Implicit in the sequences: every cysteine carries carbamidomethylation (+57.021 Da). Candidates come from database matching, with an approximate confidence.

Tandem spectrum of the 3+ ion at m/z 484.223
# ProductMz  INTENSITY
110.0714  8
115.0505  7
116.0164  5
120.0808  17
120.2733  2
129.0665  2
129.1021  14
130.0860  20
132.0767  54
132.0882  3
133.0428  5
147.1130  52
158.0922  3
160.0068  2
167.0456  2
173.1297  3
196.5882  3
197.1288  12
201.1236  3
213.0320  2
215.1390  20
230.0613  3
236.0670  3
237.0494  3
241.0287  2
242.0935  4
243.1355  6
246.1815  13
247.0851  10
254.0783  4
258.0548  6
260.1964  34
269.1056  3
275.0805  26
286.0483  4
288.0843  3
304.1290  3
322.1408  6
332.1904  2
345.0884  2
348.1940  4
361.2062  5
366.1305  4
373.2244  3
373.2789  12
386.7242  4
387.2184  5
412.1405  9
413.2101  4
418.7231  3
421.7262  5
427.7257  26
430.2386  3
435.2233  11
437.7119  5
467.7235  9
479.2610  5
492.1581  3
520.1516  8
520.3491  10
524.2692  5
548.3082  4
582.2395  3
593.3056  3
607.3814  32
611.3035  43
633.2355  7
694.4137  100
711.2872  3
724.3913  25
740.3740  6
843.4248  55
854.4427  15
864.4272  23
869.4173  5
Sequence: HNCAVEFNFGQK (very strong, 99%)
Molecular formula: C63H91N19O19S
Bond coverage: 8 of 11
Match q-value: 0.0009
Protein match: Heterogeneous nuclear ribonucleoprotein U (HNRNPU, Q00839)
Location: 451-462
Protein's organism: Homo sapiens
Peptide ends: one end was not made by the enzyme
Order not fixed by the main ion series: H1-C3, G10-Q11
Peaks accounted for: 110.0714 = imm H, 120.0808 = imm F, 129.1021 = y1-H2O, 130.0860 = y1-NH3, 133.0428 = imm C(cam), 147.1130 = y1, 242.0935 = b4²⁺, 332.1904 = y3, 412.1405 = b3, 479.2610 = y4, 582.2395 = b5, 593.3056 = y5, 711.2872 = b6, 740.3740 = y6, 869.4173 = y7

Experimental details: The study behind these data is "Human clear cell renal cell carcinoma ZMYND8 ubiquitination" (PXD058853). The sample derives from Homo sapiens. Conditions of this sample: strain: HEK293T; material: cell lysate immunoprecipitate; genotype: overexpression of tagged ZMYND8, ubiquitin and SPOP. Peptides were generated by digestion with trypsin. Which instrument? LTQ Orbitrap Elite. Charge deconvolution was applied to those fragments whose charge was readable.